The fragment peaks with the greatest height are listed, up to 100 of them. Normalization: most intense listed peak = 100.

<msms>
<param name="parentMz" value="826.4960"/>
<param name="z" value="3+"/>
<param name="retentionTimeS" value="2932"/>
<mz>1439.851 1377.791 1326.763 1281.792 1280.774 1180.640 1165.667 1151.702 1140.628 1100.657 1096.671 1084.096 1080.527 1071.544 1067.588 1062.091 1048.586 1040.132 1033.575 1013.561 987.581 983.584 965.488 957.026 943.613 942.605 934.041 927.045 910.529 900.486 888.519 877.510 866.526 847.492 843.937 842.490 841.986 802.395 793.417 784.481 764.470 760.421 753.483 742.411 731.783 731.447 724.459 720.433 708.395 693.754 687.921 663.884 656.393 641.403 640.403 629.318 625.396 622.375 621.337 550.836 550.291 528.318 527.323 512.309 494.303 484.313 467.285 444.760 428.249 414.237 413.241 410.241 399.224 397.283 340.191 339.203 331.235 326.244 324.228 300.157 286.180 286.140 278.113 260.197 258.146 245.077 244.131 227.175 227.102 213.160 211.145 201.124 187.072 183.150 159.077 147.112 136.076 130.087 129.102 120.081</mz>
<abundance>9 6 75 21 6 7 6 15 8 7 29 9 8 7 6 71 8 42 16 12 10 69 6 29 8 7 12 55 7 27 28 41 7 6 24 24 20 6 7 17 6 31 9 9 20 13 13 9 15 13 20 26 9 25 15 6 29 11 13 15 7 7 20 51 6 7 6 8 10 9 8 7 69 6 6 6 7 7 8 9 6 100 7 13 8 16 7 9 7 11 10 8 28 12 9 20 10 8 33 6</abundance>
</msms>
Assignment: DAVLLLVADKLPELVKTQAEAIK, firm
Modified residues: none | Calculated monoisotopic mass: 2476.4516 Da | Precursor error: +5.9 ppm | Backbone bonds with an ion: 17 of 22 | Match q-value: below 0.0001 | From protein: Band 7 protein (Celly_1033, F0REQ7) | Residues: 378-400 | Species: Cellulophaga lytica | Neutral mass: 2476.466 Da
Explained peaks:
147.112,y1+
260.197,y2+
331.235,y3+
760.421,y7+
888.519,y8+
444.760,y8++
987.581,y9+
494.303,y9++
1100.657,y10+
550.836,y10++
1326.763,y12+
663.884,y12++
1439.851,y13+
720.433,y13++
784.481,y14++
841.986,y15++
877.510,y16++
927.045,y17++
983.584,y18++
1040.132,y19++
1096.671,y20++
731.447,y20+++
764.470,y21+++
187.072,b2+
286.140,b3+
399.224,b4+
512.309,b5+
625.396,b6+
724.459,b7+
910.529,b9+
1151.702,b11+
1377.791,b13+
129.102,y1-H2O+
130.087,y1-NH3+
742.411,y7-H2O+
159.077,a2+
258.146,a3+
484.313,a5+
183.150,int(LP-CO)
211.145,int(LP)
213.160,int(VL)
227.102,int(PE)
227.175,int(LL)
244.131,int(DK)
326.244,int(VLL)
397.283,int(AVLL)
414.237,int(VADK)
428.249,int(ADKL)
731.783,y20+++ isotope
842.490,y15++ isotope

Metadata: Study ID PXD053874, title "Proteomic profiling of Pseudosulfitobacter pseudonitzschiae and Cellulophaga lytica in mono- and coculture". Organisms in this study: Cellulophaga lytica and Pseudosulfitobacter pseudonitzschiae. Digestion: trypsin. The fragmentation method was HCD, and the measurements were made on Orbitrap Exploris 480.